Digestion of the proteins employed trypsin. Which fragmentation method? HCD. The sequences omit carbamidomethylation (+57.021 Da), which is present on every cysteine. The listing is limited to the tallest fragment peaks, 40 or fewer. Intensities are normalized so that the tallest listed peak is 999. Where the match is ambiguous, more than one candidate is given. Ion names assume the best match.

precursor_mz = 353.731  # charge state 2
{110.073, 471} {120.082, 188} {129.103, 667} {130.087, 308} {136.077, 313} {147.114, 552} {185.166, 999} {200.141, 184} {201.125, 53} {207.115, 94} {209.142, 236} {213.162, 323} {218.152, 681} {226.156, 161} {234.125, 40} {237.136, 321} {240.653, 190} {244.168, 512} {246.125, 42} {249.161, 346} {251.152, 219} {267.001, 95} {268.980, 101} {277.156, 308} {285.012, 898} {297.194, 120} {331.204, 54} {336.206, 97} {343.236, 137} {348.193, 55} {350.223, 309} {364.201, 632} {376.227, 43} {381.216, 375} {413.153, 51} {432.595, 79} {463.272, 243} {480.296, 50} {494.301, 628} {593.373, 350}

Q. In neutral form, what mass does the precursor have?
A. Multiplying (m/z − 1.00728) by 2 gives a neutral mass of 705.447 Da.

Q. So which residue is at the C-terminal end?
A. The residue is lysine (K).

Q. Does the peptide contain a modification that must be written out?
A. None to report.

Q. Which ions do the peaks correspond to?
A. y1 = 147.114, y2 = 218.152, y3 = 381.216, y4 = 494.301, y5 = 593.373, b2 = 213.162, y1-H2O = 129.103, y1-NH3 = 130.087, y2-H2O = 200.141, y2-NH3 = 201.125, a2 = 185.166, int(LYA) = 348.193, int(VLY) = 376.227, immonium Y = 136.077

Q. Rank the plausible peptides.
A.
1. IVLYAK | secure